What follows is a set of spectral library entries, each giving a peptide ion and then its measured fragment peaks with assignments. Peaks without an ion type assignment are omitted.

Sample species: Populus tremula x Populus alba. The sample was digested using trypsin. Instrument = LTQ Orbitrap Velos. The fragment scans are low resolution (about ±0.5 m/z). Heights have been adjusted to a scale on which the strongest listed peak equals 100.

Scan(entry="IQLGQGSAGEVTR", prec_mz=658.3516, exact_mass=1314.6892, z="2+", data=[(242.13,31,"b2+"),(276.17,6,"y2+"),(338.21,5,"b3-NH3+"),(355.29,14,"b3+"),(375.24,9,"y3+"),(412.27,9,"b4+"),(504.36,5,"y4+"),(523.25,9,"b5-NH3+"),(537.98,21,"y11++"),(540.42,13,"b5+"),(561.38,19,"y5+"),(632.38,17,"y6+"),(649.18,33,"precursor-H2O++"),(719.45,12,"y7+"),(720.53,7,"y7+ isotope"),(755.49,5,"b8+"),(776.43,62,"y8+"),(777.47,18,"y8+ isotope"),(904.59,14,"y9+"),(905.54,6,"y9+ isotope"),(941.58,7,"b10+"),(961.57,56,"y10+"),(962.61,25,"y10+ isotope"),(1040.72,8,"b11+"),(1074.64,100,"y11+"),(1075.66,55,"y11+ isotope")])
Confidence: confident, 99%

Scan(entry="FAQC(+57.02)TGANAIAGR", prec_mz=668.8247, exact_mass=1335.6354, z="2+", data=[(232.14,18,"y2+"),(303.26,42,"y3+"),(347.20,18,"b3+"),(416.35,19,"y4+"),(487.33,17,"y5+"),(507.33,17,"b4+"),(559.96,75,"y11++"),(590.33,20,"b5-H2O+"),(601.43,26,"y6+"),(659.90,41,"precursor-H2O++"),(729.49,100,"y8+"),(730.49,22,"y8+ isotope"),(736.38,14,"b7+"),(830.63,67,"y9+"),(831.59,11,"y9+ isotope"),(990.64,77,"y10+"),(991.56,21,"y10+ isotope"),(1017.67,20,"b10-NH3+"),(1034.65,40,"b10+"),(1035.62,17,"b10+ isotope"),(1105.75,15,"b11+")])
Confidence: confident, 99%

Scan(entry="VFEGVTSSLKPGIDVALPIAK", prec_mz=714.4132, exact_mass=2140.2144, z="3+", data=[(247.03,6,"b2+"),(428.22,8,"y4+"),(433.16,8,"b4+"),(504.27,8,"a5+"),(514.34,6,"b5-H2O+"),(532.29,20,"b5+"),(541.37,9,"y5+"),(547.48,24,"y11++"),(611.47,25,"y12++"),(612.44,19,"y6+"),(615.43,6,"b6-H2O+"),(668.10,28,"y13++"),(681.51,8,"y20+++"),(693.51,35,"y7-H2O+"),(755.17,23,"y15++"),(789.50,5,"b8-H2O+"),(805.71,100,"y16++"),(826.55,10,"y8+"),(855.21,5,"y17++"),(883.77,26,"y18++"),(920.51,6,"b9+"),(948.23,63,"y19++"),(1048.58,10,"b10+"),(1093.76,14,"y11+"),(1094.74,7,"y11+ isotope")])
Confidence: confident, 99%

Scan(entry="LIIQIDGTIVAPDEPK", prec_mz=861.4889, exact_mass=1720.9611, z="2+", data=[(355.16,9,"y3-H2O+"),(468.38,18,"b4+"),(581.33,18,"b5+"),(585.27,75,"y5+"),(586.38,19,"y5+ isotope"),(628.23,13,"y12++"),(656.34,39,"y6+"),(657.44,15,"y6+ isotope"),(748.55,21,"y14++"),(755.41,27,"y7+"),(756.45,12,"y7+ isotope"),(969.59,14,"y9+"),(1026.66,16,"y10+"),(1066.76,13,"b10+"),(1119.78,14,"b11-H2O+"),(1123.68,11,"y11-H2O+"),(1137.79,22,"b11+"),(1138.70,13,"b11+ isotope"),(1141.70,100,"y11+"),(1142.65,64,"y11+ isotope"),(1254.80,44,"y12+"),(1255.79,16,"y12+ isotope")])
Confidence: confident, 99%